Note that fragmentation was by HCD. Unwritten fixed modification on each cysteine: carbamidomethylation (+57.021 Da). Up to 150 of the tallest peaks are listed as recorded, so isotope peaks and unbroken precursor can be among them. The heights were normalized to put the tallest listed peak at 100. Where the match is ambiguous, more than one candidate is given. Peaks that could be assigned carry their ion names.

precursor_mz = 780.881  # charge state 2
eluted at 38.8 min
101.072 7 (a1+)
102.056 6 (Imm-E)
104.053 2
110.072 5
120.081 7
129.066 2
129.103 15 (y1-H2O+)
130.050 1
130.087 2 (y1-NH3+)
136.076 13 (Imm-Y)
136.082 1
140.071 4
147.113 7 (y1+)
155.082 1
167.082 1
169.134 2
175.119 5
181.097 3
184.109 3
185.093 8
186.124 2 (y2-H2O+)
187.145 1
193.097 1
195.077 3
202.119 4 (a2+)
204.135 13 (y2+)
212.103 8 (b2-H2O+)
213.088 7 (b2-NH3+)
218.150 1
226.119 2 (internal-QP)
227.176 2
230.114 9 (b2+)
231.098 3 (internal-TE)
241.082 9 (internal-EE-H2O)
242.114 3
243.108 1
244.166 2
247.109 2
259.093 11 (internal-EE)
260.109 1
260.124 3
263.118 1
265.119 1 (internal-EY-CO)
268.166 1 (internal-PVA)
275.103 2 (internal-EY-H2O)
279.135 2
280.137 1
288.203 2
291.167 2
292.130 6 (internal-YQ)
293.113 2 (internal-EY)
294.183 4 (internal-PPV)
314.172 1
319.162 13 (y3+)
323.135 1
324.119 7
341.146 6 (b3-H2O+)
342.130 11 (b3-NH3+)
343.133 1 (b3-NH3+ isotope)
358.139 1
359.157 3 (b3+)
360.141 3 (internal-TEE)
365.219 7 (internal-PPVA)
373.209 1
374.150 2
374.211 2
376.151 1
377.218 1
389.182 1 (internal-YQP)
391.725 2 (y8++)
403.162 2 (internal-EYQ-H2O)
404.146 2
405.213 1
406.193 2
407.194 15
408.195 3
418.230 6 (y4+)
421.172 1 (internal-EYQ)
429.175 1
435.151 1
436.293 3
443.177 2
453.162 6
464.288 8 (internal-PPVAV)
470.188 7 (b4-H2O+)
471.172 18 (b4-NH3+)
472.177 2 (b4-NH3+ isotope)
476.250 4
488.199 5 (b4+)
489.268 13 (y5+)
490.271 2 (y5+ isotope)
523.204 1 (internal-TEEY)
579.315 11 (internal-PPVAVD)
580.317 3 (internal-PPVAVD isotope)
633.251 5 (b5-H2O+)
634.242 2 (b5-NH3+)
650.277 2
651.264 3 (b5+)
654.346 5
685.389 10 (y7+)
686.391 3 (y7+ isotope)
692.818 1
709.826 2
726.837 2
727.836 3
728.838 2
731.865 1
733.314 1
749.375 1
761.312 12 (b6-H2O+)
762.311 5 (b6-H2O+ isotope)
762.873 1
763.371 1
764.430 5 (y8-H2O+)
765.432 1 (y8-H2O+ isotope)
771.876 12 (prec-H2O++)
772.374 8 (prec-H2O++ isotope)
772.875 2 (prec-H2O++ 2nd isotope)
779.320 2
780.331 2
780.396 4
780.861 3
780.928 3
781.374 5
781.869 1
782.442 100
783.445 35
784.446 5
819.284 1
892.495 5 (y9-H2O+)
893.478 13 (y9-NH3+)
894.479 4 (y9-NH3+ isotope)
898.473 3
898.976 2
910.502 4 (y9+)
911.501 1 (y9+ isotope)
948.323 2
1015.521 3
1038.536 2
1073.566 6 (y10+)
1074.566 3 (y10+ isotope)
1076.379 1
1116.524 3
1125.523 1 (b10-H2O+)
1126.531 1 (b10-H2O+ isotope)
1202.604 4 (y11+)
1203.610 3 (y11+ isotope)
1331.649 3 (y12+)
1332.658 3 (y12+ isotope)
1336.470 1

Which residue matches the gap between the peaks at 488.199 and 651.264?
They sit 163.065 apart, and that matches tyrosine (Y) (residue mass 163.063).

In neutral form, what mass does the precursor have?
The m/z less the proton mass (1.00728), all multiplied by 2, is 1559.747 Da.

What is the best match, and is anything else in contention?
QTEEYQPPVAVDGK
ID confidence: 99%

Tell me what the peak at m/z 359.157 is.
The peak at m/z 359.157 belongs to b3+, i.e. the first 3 residues (QTE), charge 1+.

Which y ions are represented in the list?
y1, y2, y3, y4, y5, y7, y8, y9, y10, y11 and y12.

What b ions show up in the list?
b2, b3, b4 and b5.

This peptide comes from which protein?
DNA repair protein complementing XP-C cells (XPC, Q01831), residues 737 to 750.